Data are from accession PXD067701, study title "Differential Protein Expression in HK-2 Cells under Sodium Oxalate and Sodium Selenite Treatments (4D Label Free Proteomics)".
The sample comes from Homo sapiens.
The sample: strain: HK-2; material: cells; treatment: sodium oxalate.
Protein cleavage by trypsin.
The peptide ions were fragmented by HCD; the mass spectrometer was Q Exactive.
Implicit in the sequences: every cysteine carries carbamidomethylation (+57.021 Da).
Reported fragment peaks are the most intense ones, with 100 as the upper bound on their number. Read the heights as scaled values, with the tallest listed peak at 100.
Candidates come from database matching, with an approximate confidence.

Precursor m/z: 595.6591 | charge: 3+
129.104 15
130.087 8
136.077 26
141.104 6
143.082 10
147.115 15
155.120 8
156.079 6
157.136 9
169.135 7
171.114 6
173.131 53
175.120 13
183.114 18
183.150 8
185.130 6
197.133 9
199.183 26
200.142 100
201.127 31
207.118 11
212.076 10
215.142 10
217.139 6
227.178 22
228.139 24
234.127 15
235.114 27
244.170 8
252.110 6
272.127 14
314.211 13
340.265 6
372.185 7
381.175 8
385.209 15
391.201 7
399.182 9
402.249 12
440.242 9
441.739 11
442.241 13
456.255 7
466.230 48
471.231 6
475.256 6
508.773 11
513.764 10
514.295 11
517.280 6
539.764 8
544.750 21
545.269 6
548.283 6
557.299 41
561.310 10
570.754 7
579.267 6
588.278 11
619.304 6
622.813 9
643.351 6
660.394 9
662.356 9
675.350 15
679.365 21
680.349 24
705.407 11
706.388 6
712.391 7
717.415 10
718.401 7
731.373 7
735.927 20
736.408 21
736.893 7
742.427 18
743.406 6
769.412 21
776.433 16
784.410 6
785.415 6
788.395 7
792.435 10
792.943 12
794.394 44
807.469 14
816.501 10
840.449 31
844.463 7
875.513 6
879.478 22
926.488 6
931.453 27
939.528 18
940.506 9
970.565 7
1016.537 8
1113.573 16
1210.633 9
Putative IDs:
* NIYAIGDVVAGPM[+15.9949]LAHK (highly likely)
* NIYAIGDVVAGP[+15.9949]MLAHK (less likely)
These differ only in where the modification sits.
Modifications: oxidation on M13; Molecular formula: C80H129N21O23S; Explained intensity: 24%; Bond coverage: 9 of 16; Source protein: Dihydrolipoyl dehydrogenase, mitochondrial (DLD, P09622); Species: Homo sapiens; Observed mass: 1783.955 Da; Termini: one end was not made by the enzyme
Marked peaks (best match): 129.104 -> y1-H2O, 130.087 -> y1-NH3, 136.077 -> imm(Y), 147.115 -> y1, 200.142 -> a2, 228.139 -> b2, 272.127 -> int GDV, 385.209 -> y7++, 391.201 -> b3, 662.356 -> y13++, 712.391 -> y6, 769.412 -> y7, 840.449 -> y8, 875.513 -> y9-CH4SO, 939.528 -> y9, 1016.537 -> b10, 1210.633 -> y12